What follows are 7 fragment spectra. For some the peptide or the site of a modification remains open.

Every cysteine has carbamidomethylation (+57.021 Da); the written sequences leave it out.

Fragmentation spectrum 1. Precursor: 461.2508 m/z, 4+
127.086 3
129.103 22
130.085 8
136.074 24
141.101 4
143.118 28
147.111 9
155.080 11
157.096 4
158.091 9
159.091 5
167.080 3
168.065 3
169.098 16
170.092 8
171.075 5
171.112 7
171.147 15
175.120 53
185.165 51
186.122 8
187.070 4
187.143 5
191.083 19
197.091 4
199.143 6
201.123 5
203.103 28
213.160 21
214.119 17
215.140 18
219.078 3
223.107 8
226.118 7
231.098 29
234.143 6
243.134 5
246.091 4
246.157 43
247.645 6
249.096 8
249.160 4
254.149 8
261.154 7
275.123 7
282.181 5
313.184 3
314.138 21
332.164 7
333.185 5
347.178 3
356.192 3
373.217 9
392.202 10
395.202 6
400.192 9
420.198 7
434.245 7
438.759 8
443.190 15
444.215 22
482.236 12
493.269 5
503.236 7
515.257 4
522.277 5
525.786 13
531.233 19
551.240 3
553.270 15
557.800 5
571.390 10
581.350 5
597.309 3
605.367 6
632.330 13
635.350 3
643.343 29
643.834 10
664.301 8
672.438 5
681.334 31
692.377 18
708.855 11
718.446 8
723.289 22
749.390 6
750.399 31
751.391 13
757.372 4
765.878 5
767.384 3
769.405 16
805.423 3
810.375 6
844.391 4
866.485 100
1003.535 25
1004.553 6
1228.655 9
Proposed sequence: IVVNMGPQHPSTHGVLR (very strong, 99%)
Chemical formula: C80H132N26O22S | Cleavages seen: 9 of 16 | From protein: NADH-quinone oxidoreductase subunit D (nqo3, A0ABY3Z3V3) | Precursor neutral mass: 1840.974 Da
Ions assigned: 158.091 is y1-NH3+, 175.120 is y1+, 185.165 is a2+, 213.160 is b2+, 333.185 is y6-NH3++, 395.202 is THGV internal, 420.198 is GPQH internal, 493.269 is y9-H2O++, 557.800 is y10-NH3++, 581.350 is y5+, 597.309 is b6-NH3+, 643.343 is y12++, 708.855 is y13++, 757.372 is y14-NH3++, 765.878 is y14++, 866.485 is y8+, 1003.535 is y9+, 1228.655 is y11+

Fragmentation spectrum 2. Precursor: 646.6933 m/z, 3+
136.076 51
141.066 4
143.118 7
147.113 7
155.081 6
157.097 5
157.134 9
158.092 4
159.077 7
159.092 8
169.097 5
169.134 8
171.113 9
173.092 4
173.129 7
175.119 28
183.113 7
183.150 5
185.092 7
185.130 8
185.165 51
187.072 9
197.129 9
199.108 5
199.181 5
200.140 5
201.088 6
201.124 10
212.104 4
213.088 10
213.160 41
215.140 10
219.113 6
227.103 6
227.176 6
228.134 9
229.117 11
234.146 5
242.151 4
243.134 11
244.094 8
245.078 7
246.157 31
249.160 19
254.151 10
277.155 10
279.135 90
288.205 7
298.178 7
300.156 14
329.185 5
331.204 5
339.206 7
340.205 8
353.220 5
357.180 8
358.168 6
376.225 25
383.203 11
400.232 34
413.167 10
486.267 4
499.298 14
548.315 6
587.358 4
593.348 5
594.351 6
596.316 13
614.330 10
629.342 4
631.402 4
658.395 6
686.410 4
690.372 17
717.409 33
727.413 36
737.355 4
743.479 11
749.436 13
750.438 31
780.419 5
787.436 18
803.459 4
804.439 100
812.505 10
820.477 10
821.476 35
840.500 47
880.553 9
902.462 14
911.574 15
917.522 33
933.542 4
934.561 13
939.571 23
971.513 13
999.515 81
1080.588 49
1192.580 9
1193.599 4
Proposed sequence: RAEAVSLLVPDEAILDAR (very strong, 99%)
Chemical formula: C84H144N24O28 | Cleavages seen: 10 of 17 | From protein: Phenylserine dehydratase (psdht, A0ABY3ZDT4) | Precursor neutral mass: 1937.058 Da
Ions assigned: 158.092 is y1-NH3+, 175.119 is y1+, 246.157 is y2+, 300.156 is EAV internal, 413.167 is PDEA internal, 587.358 is y5+, 596.316 is b6-H2O+, 614.330 is b6+, 658.395 is y6+, 727.413 is b7+, 787.436 is y7+, 812.505 is a8+, 840.500 is b8+, 902.462 is y8+, 911.574 is a9+, 939.571 is b9+, 999.515 is y9+, 1080.588 is y10-H2O+

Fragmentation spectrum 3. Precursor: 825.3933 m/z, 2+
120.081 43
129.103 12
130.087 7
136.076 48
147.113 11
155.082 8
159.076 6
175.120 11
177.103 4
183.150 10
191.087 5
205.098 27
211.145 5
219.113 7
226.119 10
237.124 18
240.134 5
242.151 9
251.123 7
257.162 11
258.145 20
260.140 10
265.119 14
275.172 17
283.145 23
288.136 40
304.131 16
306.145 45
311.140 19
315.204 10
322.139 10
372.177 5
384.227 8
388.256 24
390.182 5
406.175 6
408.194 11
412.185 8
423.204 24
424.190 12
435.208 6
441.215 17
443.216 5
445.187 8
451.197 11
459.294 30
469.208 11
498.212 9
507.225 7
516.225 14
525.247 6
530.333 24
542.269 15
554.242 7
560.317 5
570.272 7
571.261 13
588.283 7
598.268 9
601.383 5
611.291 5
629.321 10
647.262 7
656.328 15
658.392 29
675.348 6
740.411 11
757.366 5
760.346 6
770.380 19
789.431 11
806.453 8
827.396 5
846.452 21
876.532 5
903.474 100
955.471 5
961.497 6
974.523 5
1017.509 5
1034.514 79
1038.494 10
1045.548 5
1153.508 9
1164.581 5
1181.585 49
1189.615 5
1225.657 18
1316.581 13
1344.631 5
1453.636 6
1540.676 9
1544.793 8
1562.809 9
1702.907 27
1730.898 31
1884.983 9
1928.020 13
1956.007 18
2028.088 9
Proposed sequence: FGTYFMGGMGAAALQK (very strong, 99%)
Chemical formula: C75H112N18O20S2 | Cleavages seen: 13 of 15 | From protein: DNA-directed RNA polymerase subunit beta' (rpoC, A0ABY3Z3N9) | Precursor neutral mass: 1648.772 Da
Ions assigned: 120.081 is immonium F, 129.103 is y1-H2O+, 130.087 is y1-NH3+, 136.076 is immonium Y, 147.113 is y1+, 159.076 is GT internal, 177.103 is a2+, 205.098 is b2+, 237.124 is TY-CO internal, 242.151 is LQ internal, 257.162 is y2-H2O+, 258.145 is y2-NH3+, 265.119 is TY internal, 275.172 is y2+, 283.145 is YF-CO internal, 288.136 is b3-H2O+, 304.131 is GTY-H2O internal, 306.145 is b3+, 311.140 is YF internal, 322.139 is GTY internal, 384.227 is AALQ internal, 388.256 is y3+, 412.185 is TYF internal, 441.215 is a4+, 451.197 is b4-H2O+, 459.294 is y4+, 469.208 is b4+, 530.333 is y5+, 598.268 is b5-H2O+, 658.392 is y7+, 789.431 is y8+, 846.452 is y9+, 903.474 is y10+, 1034.514 is y11+, 1181.585 is y12+

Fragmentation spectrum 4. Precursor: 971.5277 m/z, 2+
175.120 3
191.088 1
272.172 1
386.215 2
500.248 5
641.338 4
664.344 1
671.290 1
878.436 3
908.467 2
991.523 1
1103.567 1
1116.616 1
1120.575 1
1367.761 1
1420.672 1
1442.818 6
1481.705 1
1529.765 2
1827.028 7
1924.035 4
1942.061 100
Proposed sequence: DRLDGAVVAVGNAPTALFR (weak, 60%)
Precursor neutral mass: 1941.041 Da
Ions assigned: 175.120 is y1+, 500.248 is b4+, 1116.616 is y11+, 1442.818 is y15+, 1827.028 is y18+, 1942.061 is precursor+

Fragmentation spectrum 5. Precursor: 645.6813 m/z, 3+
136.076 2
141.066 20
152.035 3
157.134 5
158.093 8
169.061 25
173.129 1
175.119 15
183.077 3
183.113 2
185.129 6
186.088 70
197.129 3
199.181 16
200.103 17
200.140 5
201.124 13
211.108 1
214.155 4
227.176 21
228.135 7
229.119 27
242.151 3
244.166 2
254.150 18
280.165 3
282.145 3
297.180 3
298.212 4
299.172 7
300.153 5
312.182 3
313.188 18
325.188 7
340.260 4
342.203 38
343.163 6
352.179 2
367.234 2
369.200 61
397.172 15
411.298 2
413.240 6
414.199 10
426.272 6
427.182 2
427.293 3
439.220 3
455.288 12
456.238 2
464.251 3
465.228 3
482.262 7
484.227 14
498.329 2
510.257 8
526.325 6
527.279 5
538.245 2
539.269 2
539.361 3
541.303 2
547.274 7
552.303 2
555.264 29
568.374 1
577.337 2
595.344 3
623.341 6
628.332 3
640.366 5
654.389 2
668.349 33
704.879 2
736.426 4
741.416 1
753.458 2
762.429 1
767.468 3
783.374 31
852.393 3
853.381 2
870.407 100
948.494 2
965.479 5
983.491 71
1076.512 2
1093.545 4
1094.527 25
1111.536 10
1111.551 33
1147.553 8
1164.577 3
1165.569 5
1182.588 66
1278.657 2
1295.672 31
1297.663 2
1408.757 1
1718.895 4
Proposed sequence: ANLDLLLAQLSDIADGHR (very strong, 99%)
Chemical formula: C83H139N25O28 | Cleavages seen: 16 of 17 | From protein: dITP/XTP pyrophosphatase (rdgB, A0ABY3Z7S4) | Precursor neutral mass: 1934.022 Da
Ions assigned: 157.134 is LA-CO internal, 158.093 is a2+, 169.061 is b2-NH3+, 173.129 is LS-CO internal, 175.119 is y1+, 183.113 is LS-H2O internal, 185.129 is LA internal, 186.088 is b2+, 199.181 is LL-CO internal, 200.103 is AQ internal, 200.140 is NL-CO internal, 201.124 is LS internal, 214.155 is QL-CO internal, 227.176 is LL internal, 228.135 is NL internal, 229.119 is LD internal, 242.151 is QL internal, 282.145 is b3-NH3+, 298.212 is LLA internal, 299.172 is b3+, 300.153 is DIA internal, 312.182 is y2+, 313.188 is LAQ internal, 340.260 is LLL internal, 342.203 is LDL internal, 343.163 is NLD internal, 369.200 is y3+, 397.172 is b4-NH3+, 411.298 is LLLA internal, 414.199 is b4+, 426.272 is LLAQ internal, 455.288 is LDLL internal, 484.227 is y4+, 510.257 is b5-NH3+, 527.279 is b5+, 547.274 is y10-H2O++, 555.264 is y5+, 623.341 is b6-NH3+, 640.366 is b6+, 668.349 is y6+, 704.879 is y13++, 736.426 is b7-NH3+, 753.458 is b7+, 783.374 is y7+, 852.393 is y8-H2O+, 853.381 is y8-NH3+, 870.407 is y8+, 965.479 is y9-H2O+, 983.491 is y9+, 1093.545 is y10-H2O+, 1094.527 is y10-NH3+, 1111.551 is y10+, 1164.577 is y11-H2O+, 1165.569 is y11-NH3+, 1182.588 is y11+, 1278.657 is y12-NH3+, 1295.672 is y12+, 1408.757 is y13+

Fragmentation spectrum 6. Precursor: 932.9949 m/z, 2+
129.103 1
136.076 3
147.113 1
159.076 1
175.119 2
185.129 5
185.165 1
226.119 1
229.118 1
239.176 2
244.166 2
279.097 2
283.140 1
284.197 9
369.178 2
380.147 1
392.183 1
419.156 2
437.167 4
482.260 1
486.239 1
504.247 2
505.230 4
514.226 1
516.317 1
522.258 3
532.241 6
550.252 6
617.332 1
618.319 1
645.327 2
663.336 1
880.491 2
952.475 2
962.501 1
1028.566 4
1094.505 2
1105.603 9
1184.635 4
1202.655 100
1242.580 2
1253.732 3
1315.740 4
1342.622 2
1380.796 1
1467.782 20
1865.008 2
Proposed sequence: GTYDLIPPQSATYLAVR (strong, 90%)
Chemical formula: C85H133N21O26 | Cleavages seen: 7 of 16 | From protein: Histidine--tRNA ligase (hisS, A0ABY3ZAT1) | Precursor neutral mass: 1863.975 Da
Ions assigned: 136.076 is immonium Y, 159.076 is b2+, 175.119 is y1+, 185.129 is LA internal, 226.119 is PQ internal, 229.118 is DL internal, 279.097 is YD internal, 284.197 is LAV internal, 380.147 is TYD internal, 392.183 is YDL internal, 419.156 is b4-H2O+, 437.167 is b4+, 522.258 is a5+, 532.241 is b5-H2O+, 550.252 is b5+, 645.327 is b6-H2O+, 663.336 is b6+, 880.491 is y8+, 1105.603 is y10+, 1184.635 is y11-H2O+, 1202.655 is y11+, 1315.740 is y12+

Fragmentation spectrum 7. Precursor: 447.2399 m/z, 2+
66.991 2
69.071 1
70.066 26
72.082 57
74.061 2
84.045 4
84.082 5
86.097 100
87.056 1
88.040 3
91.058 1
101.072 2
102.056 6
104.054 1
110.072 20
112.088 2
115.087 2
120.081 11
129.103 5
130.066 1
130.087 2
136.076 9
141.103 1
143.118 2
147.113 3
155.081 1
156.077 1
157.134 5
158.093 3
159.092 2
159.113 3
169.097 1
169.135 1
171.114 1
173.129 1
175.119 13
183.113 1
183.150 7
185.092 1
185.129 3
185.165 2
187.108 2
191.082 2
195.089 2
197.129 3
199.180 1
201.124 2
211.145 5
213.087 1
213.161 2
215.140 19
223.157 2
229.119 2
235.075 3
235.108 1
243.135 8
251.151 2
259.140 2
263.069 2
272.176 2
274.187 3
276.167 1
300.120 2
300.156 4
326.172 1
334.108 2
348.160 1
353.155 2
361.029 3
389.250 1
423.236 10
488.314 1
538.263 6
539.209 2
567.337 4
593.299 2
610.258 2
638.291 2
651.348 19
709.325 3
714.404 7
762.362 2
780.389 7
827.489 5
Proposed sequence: LELDFTR (very strong, 99%)
Chemical formula: C40H64N10O13 | Cleavages seen: 6 of 6 | From protein: Prolyl endopeptidase (SRIMR7_18080, A0ABY3Z171) | Precursor neutral mass: 892.465 Da
Ions assigned: 74.061 is immonium T, 84.045 is immonium E-H2O, 86.097 is immonium L/I, 88.040 is immonium D, 102.056 is immonium E, 112.088 is immonium R-NH3, 120.081 is immonium F, 158.093 is y1-NH3+, 175.119 is y1+, 201.124 is LD-CO internal, 215.140 is a2+, 229.119 is LD internal, 243.135 is b2+, 259.140 is y2-NH3+, 276.167 is y2+, 423.236 is y3+, 538.263 is y4+, 651.348 is y5+, 780.389 is y6+

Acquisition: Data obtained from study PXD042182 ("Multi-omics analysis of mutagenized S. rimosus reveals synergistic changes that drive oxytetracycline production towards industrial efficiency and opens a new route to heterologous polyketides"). Material from Streptomyces rimosus subsp. rimosus was analysed. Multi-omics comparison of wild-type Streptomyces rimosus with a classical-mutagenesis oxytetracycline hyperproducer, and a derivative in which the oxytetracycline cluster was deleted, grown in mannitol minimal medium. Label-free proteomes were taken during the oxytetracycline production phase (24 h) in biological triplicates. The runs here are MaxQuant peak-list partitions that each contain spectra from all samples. The digest was prepared with trypsin. MS used: Q Exactive HF. Multiply charged fragments may be listed at their singly charged m/z, since the data were charge-deconvoluted.